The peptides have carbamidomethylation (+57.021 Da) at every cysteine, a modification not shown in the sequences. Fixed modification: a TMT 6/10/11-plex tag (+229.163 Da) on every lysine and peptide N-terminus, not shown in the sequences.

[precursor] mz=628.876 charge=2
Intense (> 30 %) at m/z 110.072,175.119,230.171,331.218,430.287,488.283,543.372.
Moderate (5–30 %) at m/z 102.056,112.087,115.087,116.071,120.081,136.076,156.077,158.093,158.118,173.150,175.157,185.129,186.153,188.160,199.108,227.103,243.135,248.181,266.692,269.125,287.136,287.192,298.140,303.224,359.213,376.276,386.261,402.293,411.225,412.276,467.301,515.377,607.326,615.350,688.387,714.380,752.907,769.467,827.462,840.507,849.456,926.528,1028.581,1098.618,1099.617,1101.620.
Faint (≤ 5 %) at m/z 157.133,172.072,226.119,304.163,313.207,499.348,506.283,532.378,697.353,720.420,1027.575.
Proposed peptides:
- TVLPEALER - very high, 99%
PTMs: only the fixed ones | Formula: C53[13C]4H98N13[15N]O17 | Share of listed intensity explained: 62% | Cleavages seen: 7 of 8 | Measured neutral mass: 1255.737 Da | Order taken from the database: P4-E5
Peak assignments:
ion	m/z
tag ion	230.17
y1	175.12
b3	543.37
b2	430.29
b1	331.22
y4	488.28
b5	769.47
b6	840.51
int(PEA)	298.14
y6	714.38
int(PE)	227.10
y1-NH3	158.09
a1	303.22
a2	402.29
y8	926.53
immonium R-NH3	112.09
immonium E	102.06
y7	827.46
b2-H2O	412.28
int(PE-CO)	199.11
int(LPEA)	411.23
a3	515.38
y2-NH3	287.14
int(LE)	243.14
int(AL)	185.13
y6-NH3	697.35
int(AL-CO)	157.13
y2	304.16

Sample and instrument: The sample originates from Mus musculus. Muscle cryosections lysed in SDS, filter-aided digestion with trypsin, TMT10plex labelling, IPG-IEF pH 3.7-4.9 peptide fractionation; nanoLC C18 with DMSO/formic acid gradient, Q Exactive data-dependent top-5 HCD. The sample: strain: C57BL/6 background; material: tibialis anterior muscle; health: mixed: healthy and Duchenne muscular dystrophy models; time: 80 weeks of age; multiplexed genotypes: wild type, mdx, mdx52 (3 mice each); fraction: IEF fraction 56. The digest was prepared with trypsin. These are HCD spectra acquired on Q Exactive.